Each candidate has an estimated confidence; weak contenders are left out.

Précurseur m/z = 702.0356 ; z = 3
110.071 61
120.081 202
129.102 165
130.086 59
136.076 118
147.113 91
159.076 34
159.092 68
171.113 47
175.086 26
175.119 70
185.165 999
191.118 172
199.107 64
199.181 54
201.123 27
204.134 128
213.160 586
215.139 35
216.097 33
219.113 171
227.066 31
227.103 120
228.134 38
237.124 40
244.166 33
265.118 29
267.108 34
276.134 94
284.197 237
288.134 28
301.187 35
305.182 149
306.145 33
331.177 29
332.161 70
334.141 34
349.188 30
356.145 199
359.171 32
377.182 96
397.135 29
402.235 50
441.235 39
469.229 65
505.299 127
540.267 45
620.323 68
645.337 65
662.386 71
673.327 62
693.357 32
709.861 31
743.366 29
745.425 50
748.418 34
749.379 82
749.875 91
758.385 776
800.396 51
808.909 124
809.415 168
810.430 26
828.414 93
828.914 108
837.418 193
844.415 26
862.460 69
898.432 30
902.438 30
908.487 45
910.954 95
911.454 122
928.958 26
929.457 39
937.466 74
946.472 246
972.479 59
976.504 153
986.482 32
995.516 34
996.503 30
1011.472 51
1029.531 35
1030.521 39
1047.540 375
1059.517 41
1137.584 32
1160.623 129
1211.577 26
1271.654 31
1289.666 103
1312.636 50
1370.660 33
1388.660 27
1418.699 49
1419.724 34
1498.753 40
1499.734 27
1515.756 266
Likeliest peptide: LVAFGTPEEIANNKDSLTGK
Confidence: 99%
Monoisotopic mass: 2103.0848 Da | Explained intensity: 80% | Backbone bonds with an ion: 17 of 19 | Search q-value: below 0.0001 | Residues the ladder does not order: L1-V2, S16-L17
Assignments: {"imm(F)": 120.081, "y1-H2O": 129.102, "y1-NH3": 130.086, "y1": 147.113, "GT internal": 159.076, "VA internal": 171.113, "a2": 185.165, "AF-CO internal": 191.118, "TP internal": 199.107, "y4-NH3++": 201.123, "y2": 204.134, "b2": 213.160, "LT internal": 215.139, "AF internal": 219.113, "PE internal": 227.103, "AFG internal": 276.134, "b3": 284.197, "FGT-H2O internal": 288.134, "y3": 305.182, "FGT internal": 306.145, "PEE internal": 356.145, "AFGT internal": 377.182, "PEEI internal": 469.229, "y5": 505.299, "PEEIA internal": 540.267, "y6": 620.323, "y12++": 645.337, "y13++": 709.861, "y7": 748.418, "y14-H2O++": 749.379, "y14-NH3++": 749.875, "y14++": 758.385, "b15++": 800.396, "y15++": 808.909, "y15++ isotope": 809.415, "y16-H2O++": 828.414, "y16-H2O++ isotope": 828.914, "y16++": 837.418, "y8": 862.460, "y17-NH3++": 902.438, "y17++": 910.954, "y17++ isotope": 911.454, "y18-H2O++": 937.466, "y18++": 946.472, "y9": 976.504, "y10-H2O": 1029.531, "y10-NH3": 1030.521, "y10": 1047.540, "y11": 1160.623, "y12-H2O": 1271.654, "y12": 1289.666, "y13": 1418.699, "y14": 1515.756}
Probable second peptide in the scan: EDTSYM(+15.99)FLTGPK (2+, m/z 702.82): y2 244.166, y3 301.187, y4 402.235, y6 662.386, y8 972.479, y9 1059.517

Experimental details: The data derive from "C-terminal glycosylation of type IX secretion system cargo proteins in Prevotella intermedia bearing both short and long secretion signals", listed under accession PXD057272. Source organism: Prevotella intermedia ATCC 25611 = DSM 20706. Recorded for this sample: strain: ATCC 25611; medium: brain-heart infusion and tryptic soy broth with hemin, vitamin K and cysteine; time: 24 h growth. The proteins underwent trypsin digestion. Instrument: Orbitrap Fusion Lumos.